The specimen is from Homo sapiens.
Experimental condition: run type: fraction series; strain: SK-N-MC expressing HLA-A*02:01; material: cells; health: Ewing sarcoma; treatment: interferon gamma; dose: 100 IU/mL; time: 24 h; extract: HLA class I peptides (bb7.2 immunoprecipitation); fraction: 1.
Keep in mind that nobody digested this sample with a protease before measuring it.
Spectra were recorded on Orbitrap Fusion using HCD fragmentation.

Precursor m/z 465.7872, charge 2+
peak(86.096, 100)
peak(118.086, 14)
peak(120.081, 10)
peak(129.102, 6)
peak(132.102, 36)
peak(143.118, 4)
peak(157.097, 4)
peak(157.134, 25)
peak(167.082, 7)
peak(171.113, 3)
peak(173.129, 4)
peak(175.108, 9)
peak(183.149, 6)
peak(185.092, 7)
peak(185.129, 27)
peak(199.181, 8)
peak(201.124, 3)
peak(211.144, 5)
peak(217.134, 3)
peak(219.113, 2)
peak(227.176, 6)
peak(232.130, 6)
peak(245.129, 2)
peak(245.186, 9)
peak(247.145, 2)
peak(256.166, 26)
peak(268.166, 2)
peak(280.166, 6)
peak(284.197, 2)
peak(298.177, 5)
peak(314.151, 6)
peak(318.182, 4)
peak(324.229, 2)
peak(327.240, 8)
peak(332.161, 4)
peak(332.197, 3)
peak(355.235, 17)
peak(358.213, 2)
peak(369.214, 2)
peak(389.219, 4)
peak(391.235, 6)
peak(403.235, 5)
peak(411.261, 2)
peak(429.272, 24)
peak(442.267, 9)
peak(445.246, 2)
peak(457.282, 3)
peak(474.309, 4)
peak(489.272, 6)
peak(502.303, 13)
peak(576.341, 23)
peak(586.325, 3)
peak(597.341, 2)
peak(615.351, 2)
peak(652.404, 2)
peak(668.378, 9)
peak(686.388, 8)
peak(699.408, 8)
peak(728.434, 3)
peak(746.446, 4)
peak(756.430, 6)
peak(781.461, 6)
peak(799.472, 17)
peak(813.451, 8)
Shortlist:
1. ALAVFPSLL [99%]
Mods: none
Monoisotopic mass: 929.5586 Da
Precursor mass error: +1.3 ppm
Share of listed intensity explained: 76%
Backbone bonds with an ion: 6 of 8
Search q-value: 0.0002
Organism: Homo sapiens
Residues whose order the peaks leave open: A1-L2, P6-S7
What each peak is: y1 (132.102), y2 (245.186), y4 (429.272), y5 (576.341), y7 (746.446), b2 (185.129), b3 (256.166), b4 (355.235), b5 (502.303), b7 (686.388), b8 (799.472), y4-H2O (411.261), y7-H2O (728.434), b7-H2O (668.378), b8-H2O (781.461), a2 (157.134), a4 (327.240), a5 (474.309), AV-CO internal (143.118), PS-CO internal (157.097), PS-H2O internal (167.082), AV internal (171.113), SL-CO internal (173.129), PS internal (185.092), SL internal (201.124), FP-CO internal (217.134), FP internal (245.129), VF internal (247.145), PSL-H2O internal (280.166), LAV internal (284.197), PSL internal (298.177), FPS-H2O internal (314.151), AVF internal (318.182), FPS internal (332.161), FPSL internal (445.246), immonium L/I (86.096), immonium F (120.081)
Probably co-isolated: LLFDPLGGV (2+, m/z 465.77): y1 (118.086), y2 (175.108), b2 (227.176), y3 (232.130), y5 (442.267), b4 (489.272), b5 (586.325), b6 (699.408), b7 (756.430), b8 (813.451)